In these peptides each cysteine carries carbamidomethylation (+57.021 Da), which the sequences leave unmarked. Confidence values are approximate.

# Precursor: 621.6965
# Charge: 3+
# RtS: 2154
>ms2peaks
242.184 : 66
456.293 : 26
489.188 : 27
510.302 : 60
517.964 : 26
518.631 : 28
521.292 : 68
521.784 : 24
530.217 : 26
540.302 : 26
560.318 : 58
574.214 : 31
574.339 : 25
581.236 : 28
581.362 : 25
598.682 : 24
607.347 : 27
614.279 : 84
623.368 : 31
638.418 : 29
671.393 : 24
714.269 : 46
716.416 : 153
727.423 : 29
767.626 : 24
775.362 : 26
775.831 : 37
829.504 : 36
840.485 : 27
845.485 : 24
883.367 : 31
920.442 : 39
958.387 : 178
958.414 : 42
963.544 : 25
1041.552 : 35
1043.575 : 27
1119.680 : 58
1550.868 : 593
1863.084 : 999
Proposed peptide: ALKPGGGIKPDLPFTPVR, toss-up
Neutral mass: 1862.068 Da
Marked peaks:
ion	m/z
y9^2	521.29
b12^2	574.34
y6	716.42
y14^2	727.42
y7	829.50
y15	1550.87

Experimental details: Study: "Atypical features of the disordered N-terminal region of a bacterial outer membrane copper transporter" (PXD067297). The sample originates from Caulobacter vibrioides NA1000. Sample details: strain: NA1000; medium: PYE. The proteins were cleaved with trypsin. Tandem mass spectra were obtained on timsTOF Pro.